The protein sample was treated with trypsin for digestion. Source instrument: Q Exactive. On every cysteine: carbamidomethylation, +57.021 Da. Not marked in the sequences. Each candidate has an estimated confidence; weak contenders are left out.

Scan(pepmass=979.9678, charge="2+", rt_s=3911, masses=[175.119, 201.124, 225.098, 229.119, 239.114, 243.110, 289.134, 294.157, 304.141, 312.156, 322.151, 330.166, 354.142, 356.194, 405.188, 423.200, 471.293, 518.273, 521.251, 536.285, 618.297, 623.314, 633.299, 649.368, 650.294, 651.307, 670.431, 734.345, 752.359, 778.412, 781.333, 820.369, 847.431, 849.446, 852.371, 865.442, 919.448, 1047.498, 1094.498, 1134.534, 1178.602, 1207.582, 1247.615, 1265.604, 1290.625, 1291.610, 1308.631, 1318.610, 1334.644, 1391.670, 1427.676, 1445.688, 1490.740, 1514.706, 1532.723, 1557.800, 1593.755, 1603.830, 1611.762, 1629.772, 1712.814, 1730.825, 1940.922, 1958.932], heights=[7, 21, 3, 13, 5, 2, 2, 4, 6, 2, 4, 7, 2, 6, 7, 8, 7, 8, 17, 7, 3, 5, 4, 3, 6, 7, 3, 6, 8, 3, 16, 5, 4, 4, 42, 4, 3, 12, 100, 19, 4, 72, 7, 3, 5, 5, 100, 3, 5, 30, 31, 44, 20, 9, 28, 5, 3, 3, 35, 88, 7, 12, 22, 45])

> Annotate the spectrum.
y1 175.119, y4 521.251, y5 650.294, y6 781.333, y7 852.371, y9 1094.498, y10 1207.582, y11 1308.631, y12 1445.688, y13 1532.723, y14 1629.772, y15 1730.825, b2 229.119, b3 330.166, b6 651.307, b7 752.359, b8 865.442, b11 1178.602, y2-NH3 289.134, y11-H2O 1290.625, y12-H2O 1427.676, y13-H2O 1514.706, y14-H2O 1611.762, y15-H2O 1712.814, b3-H2O 312.156, b6-H2O 633.299, b7-H2O 734.345, b8-H2O 847.431, a2 201.124, a6 623.314, prec 1958.932, internal-SH 225.098, internal-HT 239.114, internal-PSH-H2O 304.141, internal-PSH 322.151, internal-TPSH 423.200, internal-PSHTI 536.285, internal-PSHTIL 649.368

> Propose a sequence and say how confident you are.
DITPSHTILEAMESQMR
Reliability: confident, 99%

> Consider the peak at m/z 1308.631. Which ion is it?
m/z 1308.631 is y11: the last 11 residues (TILEAMESQMR), charge 1+.

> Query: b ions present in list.
b2, b3, b6, b7, b8 and b11.

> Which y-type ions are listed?
y1, y4, y5, y6, y7, y9, y10, y11, y12, y13, y14 and y15.